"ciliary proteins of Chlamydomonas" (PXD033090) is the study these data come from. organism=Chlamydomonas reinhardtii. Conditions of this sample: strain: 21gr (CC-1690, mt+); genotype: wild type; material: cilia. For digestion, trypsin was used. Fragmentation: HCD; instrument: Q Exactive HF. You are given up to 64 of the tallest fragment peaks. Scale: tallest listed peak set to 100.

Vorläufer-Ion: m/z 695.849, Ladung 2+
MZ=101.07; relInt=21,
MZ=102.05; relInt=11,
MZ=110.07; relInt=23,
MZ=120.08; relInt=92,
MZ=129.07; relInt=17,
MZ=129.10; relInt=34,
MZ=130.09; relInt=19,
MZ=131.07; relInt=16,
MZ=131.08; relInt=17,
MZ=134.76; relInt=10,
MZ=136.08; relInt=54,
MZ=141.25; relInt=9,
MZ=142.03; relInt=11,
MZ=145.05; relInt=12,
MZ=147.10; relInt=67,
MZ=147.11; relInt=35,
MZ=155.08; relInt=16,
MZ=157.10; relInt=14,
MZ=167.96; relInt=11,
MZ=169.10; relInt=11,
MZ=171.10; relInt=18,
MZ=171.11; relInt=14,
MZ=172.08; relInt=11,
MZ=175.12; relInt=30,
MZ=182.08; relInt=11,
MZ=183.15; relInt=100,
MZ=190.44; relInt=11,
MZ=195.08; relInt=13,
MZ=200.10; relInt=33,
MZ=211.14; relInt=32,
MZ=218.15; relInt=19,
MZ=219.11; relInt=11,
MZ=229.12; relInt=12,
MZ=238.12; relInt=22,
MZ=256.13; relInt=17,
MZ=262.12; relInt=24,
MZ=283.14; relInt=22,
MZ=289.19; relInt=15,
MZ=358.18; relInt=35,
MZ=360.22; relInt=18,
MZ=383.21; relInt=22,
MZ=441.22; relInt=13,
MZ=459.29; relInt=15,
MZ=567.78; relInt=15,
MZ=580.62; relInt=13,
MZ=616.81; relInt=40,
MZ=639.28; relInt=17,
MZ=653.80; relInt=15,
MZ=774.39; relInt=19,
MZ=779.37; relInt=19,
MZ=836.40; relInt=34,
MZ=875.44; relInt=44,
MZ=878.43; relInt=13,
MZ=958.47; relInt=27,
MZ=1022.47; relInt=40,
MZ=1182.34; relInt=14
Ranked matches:
1. ASPIM[Oxidation]TAEDVAAAK (99%)
Mods: oxidation on M5; Chemical formula: C58H99N15O22S; Monoisotopic mass: 1389.6810 Da; Matched intensity: 31%; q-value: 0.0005; Measured neutral mass: 1389.683 Da; Order not shown by the fragments: A1-S2, A7-D9
Fragment annotation:
MZ=101.07; relInt=21; id=n/a,
MZ=102.05; relInt=11; id=n/a,
MZ=110.07; relInt=23; id=n/a,
MZ=120.08; relInt=92; id=n/a,
MZ=129.07; relInt=17; id=n/a,
MZ=129.10; relInt=34; id=y1-H2O,
MZ=130.09; relInt=19; id=y1-NH3,
MZ=131.07; relInt=16; id=n/a,
MZ=131.08; relInt=17; id=a2,
MZ=134.76; relInt=10; id=n/a,
MZ=136.08; relInt=54; id=n/a,
MZ=141.25; relInt=9; id=n/a,
MZ=142.03; relInt=11; id=n/a,
MZ=145.05; relInt=12; id=n/a,
MZ=147.10; relInt=67; id=n/a,
MZ=147.11; relInt=35; id=y1,
MZ=155.08; relInt=16; id=n/a,
MZ=157.10; relInt=14; id=n/a,
MZ=167.96; relInt=11; id=n/a,
MZ=169.10; relInt=11; id=n/a,
MZ=171.10; relInt=18; id=n/a,
MZ=171.11; relInt=14; id=n/a,
MZ=172.08; relInt=11; id=n/a,
MZ=175.12; relInt=30; id=n/a,
MZ=182.08; relInt=11; id=n/a,
MZ=183.15; relInt=100; id=n/a,
MZ=190.44; relInt=11; id=n/a,
MZ=195.08; relInt=13; id=n/a,
MZ=200.10; relInt=33; id=n/a,
MZ=211.14; relInt=32; id=n/a,
MZ=218.15; relInt=19; id=y2,
MZ=219.11; relInt=11; id=n/a,
MZ=229.12; relInt=12; id=n/a,
MZ=238.12; relInt=22; id=b3-H2O,
MZ=256.13; relInt=17; id=b3,
MZ=262.12; relInt=24; id=n/a,
MZ=283.14; relInt=22; id=n/a,
MZ=289.19; relInt=15; id=y3,
MZ=358.18; relInt=35; id=int. PIM[Oxidation],
MZ=360.22; relInt=18; id=y4,
MZ=383.21; relInt=22; id=n/a,
MZ=441.22; relInt=13; id=n/a,
MZ=459.29; relInt=15; id=y5,
MZ=567.78; relInt=15; id=n/a,
MZ=580.62; relInt=13; id=n/a,
MZ=616.81; relInt=40; id=y12²⁺,
MZ=639.28; relInt=17; id=n/a,
MZ=653.80; relInt=15; id=n/a,
MZ=774.39; relInt=19; id=y8,
MZ=779.37; relInt=19; id=n/a,
MZ=836.40; relInt=34; id=n/a,
MZ=875.44; relInt=44; id=y9,
MZ=878.43; relInt=13; id=n/a,
MZ=958.47; relInt=27; id=y10-CH4SO,
MZ=1022.47; relInt=40; id=y10,
MZ=1182.34; relInt=14; id=n/a